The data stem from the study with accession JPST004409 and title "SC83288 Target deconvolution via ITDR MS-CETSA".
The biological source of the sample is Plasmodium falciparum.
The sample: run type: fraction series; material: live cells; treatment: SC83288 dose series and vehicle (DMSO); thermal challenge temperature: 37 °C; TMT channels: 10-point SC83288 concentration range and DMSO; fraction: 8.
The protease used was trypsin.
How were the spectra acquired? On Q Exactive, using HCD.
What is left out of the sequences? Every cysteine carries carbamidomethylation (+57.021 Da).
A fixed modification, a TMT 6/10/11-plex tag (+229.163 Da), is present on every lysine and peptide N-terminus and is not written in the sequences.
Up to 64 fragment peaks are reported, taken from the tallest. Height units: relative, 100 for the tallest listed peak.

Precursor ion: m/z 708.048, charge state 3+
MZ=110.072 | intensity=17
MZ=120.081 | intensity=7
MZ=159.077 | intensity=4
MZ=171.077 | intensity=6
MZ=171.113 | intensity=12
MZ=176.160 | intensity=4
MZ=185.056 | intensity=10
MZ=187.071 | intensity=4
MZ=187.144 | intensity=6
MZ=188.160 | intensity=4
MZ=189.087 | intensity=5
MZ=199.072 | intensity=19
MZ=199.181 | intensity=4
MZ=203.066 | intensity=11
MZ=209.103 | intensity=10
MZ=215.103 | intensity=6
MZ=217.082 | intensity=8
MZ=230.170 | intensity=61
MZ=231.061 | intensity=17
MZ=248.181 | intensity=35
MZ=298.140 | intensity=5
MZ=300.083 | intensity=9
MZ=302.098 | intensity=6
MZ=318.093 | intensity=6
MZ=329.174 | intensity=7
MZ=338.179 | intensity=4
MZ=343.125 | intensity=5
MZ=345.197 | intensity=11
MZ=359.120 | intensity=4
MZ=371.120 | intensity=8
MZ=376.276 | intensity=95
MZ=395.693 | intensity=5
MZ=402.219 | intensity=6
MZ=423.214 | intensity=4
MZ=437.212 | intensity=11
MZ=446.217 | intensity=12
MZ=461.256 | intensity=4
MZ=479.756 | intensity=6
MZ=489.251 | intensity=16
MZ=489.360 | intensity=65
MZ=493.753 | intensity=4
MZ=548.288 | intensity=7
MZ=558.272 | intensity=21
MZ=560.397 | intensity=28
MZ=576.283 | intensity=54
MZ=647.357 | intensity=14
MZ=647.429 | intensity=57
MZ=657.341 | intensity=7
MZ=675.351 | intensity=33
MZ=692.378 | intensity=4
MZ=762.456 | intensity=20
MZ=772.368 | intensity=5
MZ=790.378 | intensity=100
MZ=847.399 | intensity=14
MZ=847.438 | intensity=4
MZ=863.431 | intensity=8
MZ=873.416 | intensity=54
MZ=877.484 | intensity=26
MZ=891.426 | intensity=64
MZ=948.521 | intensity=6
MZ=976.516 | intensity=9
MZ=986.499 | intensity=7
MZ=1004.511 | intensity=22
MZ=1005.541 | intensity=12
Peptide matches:
1) N[Deamidated]GSSVDTLLGAN[Deamidated]DSALK | 0.99
Modifications: deamidation on N1 and deamidation on N12
Elemental formula: C84[13C]8H154N20[15N]2O34
Bond coverage: 16 of 16
Residues the ladder does not order: none
Peak annotations:
790.378: b6
376.276: y1
489.360: y2
891.426: b7
230.170: intact tag
647.429: y4
873.416: b7-H2O
576.283: b4
675.351: b5
560.397: y3
877.484: y6
1004.511: b8
558.272: b4-H2O
762.456: y5
199.072: int(DT-H2O)
231.061: int(N[Deamidated]D)
489.251: b3
647.357: a5
1005.541: y8
171.113: int(LG)
345.197: b1
203.066: int(DS)
185.056: int(DS-H2O)
300.083: int(N[Deamidated]DS-H2O)
976.516: a8
863.431: a7
217.082: int(DT)
548.288: a4
986.499: b8-H2O
657.341: b5-H2O
318.093: int(N[Deamidated]DS)
215.103: int(VD)
302.098: int(AN[Deamidated]D)
948.521: y7
402.219: b2
772.368: b6-H2O
189.087: int(DT-CO)
159.077: int(SA)
461.256: a3
187.071: int(AN[Deamidated])
359.120: int(GAN[Deamidated]D)